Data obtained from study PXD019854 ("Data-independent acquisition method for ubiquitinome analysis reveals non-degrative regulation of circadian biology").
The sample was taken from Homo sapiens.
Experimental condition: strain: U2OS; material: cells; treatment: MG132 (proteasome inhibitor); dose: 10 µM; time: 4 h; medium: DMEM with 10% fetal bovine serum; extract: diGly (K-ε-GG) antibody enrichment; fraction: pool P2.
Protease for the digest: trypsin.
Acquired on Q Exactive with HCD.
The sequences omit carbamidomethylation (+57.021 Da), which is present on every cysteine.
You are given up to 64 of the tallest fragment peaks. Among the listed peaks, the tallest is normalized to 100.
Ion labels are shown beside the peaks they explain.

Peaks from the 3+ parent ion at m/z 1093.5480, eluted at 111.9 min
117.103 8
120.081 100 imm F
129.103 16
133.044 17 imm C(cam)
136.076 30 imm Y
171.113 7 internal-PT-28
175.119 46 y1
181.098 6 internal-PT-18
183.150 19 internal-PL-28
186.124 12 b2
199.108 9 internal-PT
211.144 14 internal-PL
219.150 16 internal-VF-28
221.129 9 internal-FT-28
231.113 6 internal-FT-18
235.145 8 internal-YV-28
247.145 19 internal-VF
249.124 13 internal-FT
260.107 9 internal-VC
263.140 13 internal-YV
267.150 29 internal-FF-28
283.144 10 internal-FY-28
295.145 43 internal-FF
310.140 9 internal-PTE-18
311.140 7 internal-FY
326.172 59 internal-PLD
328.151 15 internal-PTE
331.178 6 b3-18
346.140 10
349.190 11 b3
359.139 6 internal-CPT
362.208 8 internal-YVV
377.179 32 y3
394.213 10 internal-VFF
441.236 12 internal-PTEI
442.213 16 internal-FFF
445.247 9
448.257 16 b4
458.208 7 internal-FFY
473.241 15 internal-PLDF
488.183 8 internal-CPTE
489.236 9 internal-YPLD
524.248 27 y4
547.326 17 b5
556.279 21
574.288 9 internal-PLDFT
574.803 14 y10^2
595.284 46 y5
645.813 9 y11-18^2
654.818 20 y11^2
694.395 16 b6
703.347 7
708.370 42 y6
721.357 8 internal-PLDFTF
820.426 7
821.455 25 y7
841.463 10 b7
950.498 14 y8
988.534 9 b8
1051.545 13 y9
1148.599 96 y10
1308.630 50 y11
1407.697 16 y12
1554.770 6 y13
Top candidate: GKYVVFFFYPLDFTFVCPTEIIAFSDR
Estimated confidence: 99%
Monoisotopic mass: 3277.6198 Da
Error: +0.7 ppm
Matched intensity: 93%
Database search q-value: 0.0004
Protein: Peroxiredoxin-1 (PRDX1, Q06830)
Protein positions: 36-62
Organism: Homo sapiens